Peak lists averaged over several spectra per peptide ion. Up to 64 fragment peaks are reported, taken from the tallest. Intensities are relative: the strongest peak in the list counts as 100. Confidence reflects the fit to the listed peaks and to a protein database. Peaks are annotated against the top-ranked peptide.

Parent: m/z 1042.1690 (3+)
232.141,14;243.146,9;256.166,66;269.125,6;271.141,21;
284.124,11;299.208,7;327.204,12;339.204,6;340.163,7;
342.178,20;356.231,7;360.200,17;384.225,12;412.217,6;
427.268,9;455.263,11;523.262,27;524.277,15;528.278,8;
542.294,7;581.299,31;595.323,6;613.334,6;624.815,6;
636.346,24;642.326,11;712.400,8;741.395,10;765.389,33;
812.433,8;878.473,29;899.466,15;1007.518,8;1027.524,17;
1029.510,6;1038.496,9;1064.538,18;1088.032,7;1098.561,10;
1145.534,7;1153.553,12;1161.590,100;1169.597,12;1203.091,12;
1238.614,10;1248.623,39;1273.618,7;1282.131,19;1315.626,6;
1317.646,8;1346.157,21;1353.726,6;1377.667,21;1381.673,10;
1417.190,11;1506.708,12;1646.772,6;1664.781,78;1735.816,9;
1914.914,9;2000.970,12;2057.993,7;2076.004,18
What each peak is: 232.141: y(2); 360.200: y(3); 523.262: y(4); 636.346: y(5); 765.389: y(6); 878.473: y(7); 1007.518: y(8); 1064.538: y(9); 1161.590: y(10); 581.299: y(10)²⁺; 1248.623: y(11); 624.815: y(11)²⁺; 1377.667: y(12); 1506.708: y(13); 1664.781: y(15); 1735.816: y(16); 256.166: b(3); 384.225: b(5); 542.294: b(7); 1646.772: y(15)-H2O; 356.231: a(5); 271.141: internal AAGA; 284.124: internal PGE
Suggested sequence: IAAGASAVM[Oxidation]VGS[GG]MLAGTEESPGEIELYQGR - moderate or IAAGASAVMVGS[GG]M[Oxidation]LAGTEESPGEIELYQGR - very low
Same sequence; the site is what is uncertain.

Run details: The sample material stems from Escherichia coli. Acquired with HCD fragmentation.